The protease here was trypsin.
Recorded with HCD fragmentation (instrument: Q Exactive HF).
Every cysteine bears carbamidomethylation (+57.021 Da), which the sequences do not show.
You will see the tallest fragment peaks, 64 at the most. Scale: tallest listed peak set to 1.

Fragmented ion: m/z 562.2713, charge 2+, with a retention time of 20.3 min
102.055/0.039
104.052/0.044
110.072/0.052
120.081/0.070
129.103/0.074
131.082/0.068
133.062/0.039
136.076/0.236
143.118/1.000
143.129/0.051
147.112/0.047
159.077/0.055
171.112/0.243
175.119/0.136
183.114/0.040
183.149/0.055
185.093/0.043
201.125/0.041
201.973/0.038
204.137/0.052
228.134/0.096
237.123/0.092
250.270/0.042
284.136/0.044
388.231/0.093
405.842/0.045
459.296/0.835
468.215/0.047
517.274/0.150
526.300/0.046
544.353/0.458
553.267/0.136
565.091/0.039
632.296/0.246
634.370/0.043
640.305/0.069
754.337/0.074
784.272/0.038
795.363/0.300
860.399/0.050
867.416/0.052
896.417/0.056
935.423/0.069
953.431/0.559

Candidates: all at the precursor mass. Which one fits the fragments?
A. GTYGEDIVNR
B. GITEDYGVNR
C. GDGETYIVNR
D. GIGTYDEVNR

Best fit: D
b and y ions that find a matching peak: 3 for A, 4 for B, 2 for C and 9 for D.

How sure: almost certain
Peaks accounted for: y1 = 175.12, y3 = 388.23, y4 = 517.27, y5 = 632.30, y6 = 795.36, y7 = 896.42, y8 = 953.43, b2 = 171.11, b3 = 228.13, y8-H2O = 935.42, y8-H2O^2 = 468.22, a2 = 143.12, p-H2O^2 = 553.27, GT-CO internal = 131.08, GT internal = 159.08, E immonium = 102.06, Y immonium = 136.08